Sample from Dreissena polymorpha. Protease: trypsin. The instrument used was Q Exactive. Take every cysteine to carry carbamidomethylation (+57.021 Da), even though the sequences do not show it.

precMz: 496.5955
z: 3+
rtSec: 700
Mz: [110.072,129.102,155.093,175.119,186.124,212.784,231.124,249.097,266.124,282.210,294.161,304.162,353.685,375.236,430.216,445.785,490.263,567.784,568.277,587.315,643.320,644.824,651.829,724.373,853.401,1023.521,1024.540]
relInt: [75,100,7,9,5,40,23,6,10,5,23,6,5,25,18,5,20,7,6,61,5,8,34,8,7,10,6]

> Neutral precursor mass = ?
A neutral mass of 1486.765 Da follows from (m/z − 1.00728) × 3.

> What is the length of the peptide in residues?
13 amino acid residues.

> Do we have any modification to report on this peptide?
None.

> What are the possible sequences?
AKHQAVEHPDVTR
Estimated confidence: 99%

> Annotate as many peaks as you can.
- Imm-H, 110.072
- y1, 175.119
- HQ internal, 266.124
- y5^2, 294.161
- y6-H2O^2, 353.685
- y3, 375.236
- y11^3, 430.216
- y4, 490.263
- y10-NH3^2, 567.784
- y5, 587.315
- y11^2, 644.824
- y6, 724.373
- y9, 1023.521